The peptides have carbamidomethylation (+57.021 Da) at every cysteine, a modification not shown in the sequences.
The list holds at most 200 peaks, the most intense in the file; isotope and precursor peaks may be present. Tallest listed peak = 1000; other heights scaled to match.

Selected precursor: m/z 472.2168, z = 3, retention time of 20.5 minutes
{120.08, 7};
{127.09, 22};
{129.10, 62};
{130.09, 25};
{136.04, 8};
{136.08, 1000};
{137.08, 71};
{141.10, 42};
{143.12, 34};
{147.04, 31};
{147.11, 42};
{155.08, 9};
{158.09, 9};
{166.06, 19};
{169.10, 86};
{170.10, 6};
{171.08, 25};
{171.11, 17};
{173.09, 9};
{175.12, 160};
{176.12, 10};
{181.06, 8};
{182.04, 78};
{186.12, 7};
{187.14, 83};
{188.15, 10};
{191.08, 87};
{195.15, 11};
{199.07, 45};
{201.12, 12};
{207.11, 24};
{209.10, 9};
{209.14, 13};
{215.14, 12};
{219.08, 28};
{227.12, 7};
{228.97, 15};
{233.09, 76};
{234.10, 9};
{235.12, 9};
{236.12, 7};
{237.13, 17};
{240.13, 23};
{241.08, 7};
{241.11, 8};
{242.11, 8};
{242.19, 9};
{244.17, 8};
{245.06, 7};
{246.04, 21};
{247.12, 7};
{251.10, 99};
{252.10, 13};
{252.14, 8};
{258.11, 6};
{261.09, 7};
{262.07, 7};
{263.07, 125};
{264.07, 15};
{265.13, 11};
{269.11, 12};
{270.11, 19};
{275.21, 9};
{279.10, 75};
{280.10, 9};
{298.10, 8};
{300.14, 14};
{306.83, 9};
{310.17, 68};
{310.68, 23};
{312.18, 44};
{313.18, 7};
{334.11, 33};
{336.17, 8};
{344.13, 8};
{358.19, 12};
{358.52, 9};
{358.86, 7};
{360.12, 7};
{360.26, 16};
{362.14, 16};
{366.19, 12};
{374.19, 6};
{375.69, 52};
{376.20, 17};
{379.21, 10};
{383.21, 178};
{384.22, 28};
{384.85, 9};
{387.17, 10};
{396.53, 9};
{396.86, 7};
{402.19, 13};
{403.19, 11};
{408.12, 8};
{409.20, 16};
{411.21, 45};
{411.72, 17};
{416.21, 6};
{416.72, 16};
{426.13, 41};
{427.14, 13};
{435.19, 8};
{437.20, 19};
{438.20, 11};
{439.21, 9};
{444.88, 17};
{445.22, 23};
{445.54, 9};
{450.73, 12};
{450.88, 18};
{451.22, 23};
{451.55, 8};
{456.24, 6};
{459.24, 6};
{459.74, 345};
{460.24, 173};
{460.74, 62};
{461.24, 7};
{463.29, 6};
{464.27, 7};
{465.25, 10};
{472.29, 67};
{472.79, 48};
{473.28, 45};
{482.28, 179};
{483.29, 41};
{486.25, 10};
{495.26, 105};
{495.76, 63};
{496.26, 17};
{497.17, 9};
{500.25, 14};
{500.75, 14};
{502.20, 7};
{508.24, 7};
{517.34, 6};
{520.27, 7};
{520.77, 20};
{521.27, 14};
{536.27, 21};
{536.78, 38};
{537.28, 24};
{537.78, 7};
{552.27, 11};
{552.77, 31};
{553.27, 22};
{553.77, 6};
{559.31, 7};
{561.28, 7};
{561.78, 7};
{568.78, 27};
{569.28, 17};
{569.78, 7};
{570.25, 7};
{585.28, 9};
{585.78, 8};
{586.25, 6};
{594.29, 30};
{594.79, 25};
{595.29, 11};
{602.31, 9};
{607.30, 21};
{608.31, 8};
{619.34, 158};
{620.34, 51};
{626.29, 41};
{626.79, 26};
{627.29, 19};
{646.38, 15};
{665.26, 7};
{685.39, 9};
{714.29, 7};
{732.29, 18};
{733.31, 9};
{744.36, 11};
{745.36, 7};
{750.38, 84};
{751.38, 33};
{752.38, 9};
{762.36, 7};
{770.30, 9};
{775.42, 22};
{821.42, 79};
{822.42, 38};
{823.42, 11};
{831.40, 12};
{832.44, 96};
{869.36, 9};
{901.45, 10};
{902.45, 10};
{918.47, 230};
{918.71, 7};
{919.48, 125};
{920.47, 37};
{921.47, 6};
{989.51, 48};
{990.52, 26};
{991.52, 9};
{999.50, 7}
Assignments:
y1	175.12
y2	312.18
y3	383.21
y4	482.28
y5	619.34
y5++	310.17
y6	750.38
y6++	375.69
y7	821.42
y7++	411.21
y8	918.47
y8++	459.74
y9	989.51
y9++	495.26
y10++	568.78
y11++	626.29
b2	279.10
b3	426.13
b4	497.17
b6	665.26
y1-NH3	158.09
y3-NH3	366.19
y4-H2O	464.27
y4-NH3	465.25
y5-NH3	602.31
y8-NH3	901.45
y10-CH4SO++	536.78
y11-CH4SO++	594.29
b2-H2O	261.09
b3-CH4SO	362.14
b3-H2O	408.12
b8-CH4SO	869.36
a2	251.10
precursor-CH4SO+++	450.88
int AP-CO	141.10
int VA-CO	143.12
int AP	169.10
int VA	171.11
int M(+15.99)A-CO	191.08
int AH	209.10
int HV-CO	209.14
int M(+15.99)A	219.08
int HV	237.13
int APA	240.13
int MH-CO	241.11
int DM(+15.99)	263.07
int MH	269.11
int PAM	300.14
int DM(+15.99)A	334.11
int M(+15.99)APA	387.17
int PAMH	437.20
int PAMHV	536.27
int PAMHVA	607.30
imm Y	136.08
imm Y iso1	137.08
int AP iso1	170.10
y1 iso1	176.12
a2 iso1	252.10
int DM(+15.99) iso1	264.07
b2 iso1	280.10
y5++ iso1	310.68
y2 iso1	313.18
y6++ iso1	376.20
y3 iso1	384.22
y7++ iso1	411.72
b3 iso1	427.14
int PAMH iso1	438.20
precursor-CH4SO+++ iso1	451.22
precursor-CH4SO+++ iso2	451.55
y8++ iso1	460.24
y8++ iso2	460.74
y8++ iso3	461.24
y4 iso1	483.29
y9++ iso1	495.76
y9++ iso2	496.26
y10-CH4SO++ iso1	537.28
y10-CH4SO++ iso2	537.78
y10++ iso1	569.28
y10++ iso2	569.78
y11-CH4SO++ iso1	594.79
y11-CH4SO++ iso2	595.29
int PAMHVA iso1	608.31
y5 iso1	620.34
y11++ iso1	626.79
y11++ iso2	627.29
y6 iso1	751.38
y7 iso1	822.42
y8-NH3 iso1	902.45
y8 iso1	919.48
y8 iso2	920.47
y8 iso3	921.47
y9 iso1	990.52
y9 iso2	991.52
Ranking:
1) YDM(+15.99)APAMHVAHR, 99%
PTMs: oxidation on M3
Calculated mass: 1413.6282 Da
Precursor mass error: +0.3 ppm
Share of listed intensity explained: 74%
Bonds covered: 11 of 11
Precursor neutral mass: 1413.629 Da

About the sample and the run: Sample details: organism: Metallosphaera javensis; material: whole cells; treatment: none (host monoculture). The peptides result from digestion with trypsin. Instrument: Orbitrap Exploris 480; fragmentation: HCD.